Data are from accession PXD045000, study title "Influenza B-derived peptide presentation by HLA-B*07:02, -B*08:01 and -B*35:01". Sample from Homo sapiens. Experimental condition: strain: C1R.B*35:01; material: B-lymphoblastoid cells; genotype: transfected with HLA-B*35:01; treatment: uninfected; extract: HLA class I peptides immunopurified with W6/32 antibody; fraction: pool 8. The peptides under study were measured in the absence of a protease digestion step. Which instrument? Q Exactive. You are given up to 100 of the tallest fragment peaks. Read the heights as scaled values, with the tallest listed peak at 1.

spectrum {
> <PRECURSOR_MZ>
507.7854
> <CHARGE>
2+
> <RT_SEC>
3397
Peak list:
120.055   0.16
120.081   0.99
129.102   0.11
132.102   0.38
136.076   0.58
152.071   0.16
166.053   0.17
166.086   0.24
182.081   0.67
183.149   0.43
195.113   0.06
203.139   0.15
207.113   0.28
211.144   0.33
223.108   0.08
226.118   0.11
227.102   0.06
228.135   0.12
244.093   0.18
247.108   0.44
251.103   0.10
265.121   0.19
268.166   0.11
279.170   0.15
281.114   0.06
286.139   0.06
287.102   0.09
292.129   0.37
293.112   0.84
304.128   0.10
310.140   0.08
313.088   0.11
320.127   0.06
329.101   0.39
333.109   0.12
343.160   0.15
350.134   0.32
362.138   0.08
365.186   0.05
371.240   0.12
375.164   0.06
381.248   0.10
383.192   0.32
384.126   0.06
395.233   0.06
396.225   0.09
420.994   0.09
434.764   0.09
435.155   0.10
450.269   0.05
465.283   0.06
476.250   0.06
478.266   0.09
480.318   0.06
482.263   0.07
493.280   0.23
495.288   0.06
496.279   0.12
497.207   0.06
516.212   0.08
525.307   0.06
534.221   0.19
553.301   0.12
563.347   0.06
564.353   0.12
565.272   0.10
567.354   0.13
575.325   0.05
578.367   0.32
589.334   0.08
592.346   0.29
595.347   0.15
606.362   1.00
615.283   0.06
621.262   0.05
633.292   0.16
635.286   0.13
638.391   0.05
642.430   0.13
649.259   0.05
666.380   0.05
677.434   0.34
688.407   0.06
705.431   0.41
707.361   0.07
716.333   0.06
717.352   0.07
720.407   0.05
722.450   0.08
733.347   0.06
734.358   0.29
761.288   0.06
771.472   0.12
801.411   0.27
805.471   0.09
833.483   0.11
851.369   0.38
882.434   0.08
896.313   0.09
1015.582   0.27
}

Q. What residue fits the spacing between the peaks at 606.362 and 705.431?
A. The residue mass of valine (V) is 99.068, which matches the gap of 99.069.

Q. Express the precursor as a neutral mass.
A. Multiplying (m/z − 1.00728) by 2 gives a neutral mass of 1013.556 Da.

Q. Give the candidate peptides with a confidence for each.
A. LPQGPLVQY
Confidence: near certain, 99%

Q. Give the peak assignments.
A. 606.362 b6 | 293.112 y2-NH3 | 182.081 y1 | 136.076 imm. Y | 183.149 a2 | 705.431 b7 | 292.129 y2-H2O | 677.434 a7 | 211.144 b2 | 578.367 a6 | 592.346 int PQGPLV | 493.280 b5 | 268.166 int GPL | 833.483 b8 | 396.225 b4 | 589.334 b6-NH3 | 310.140 y2 | 476.250 b5-NH3 | 465.283 a5 | 688.407 b7-NH3

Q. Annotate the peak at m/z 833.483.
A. The identity of the m/z 833.483 peak is b8: the first 8 residues (LPQGPLVQ), charge 1+.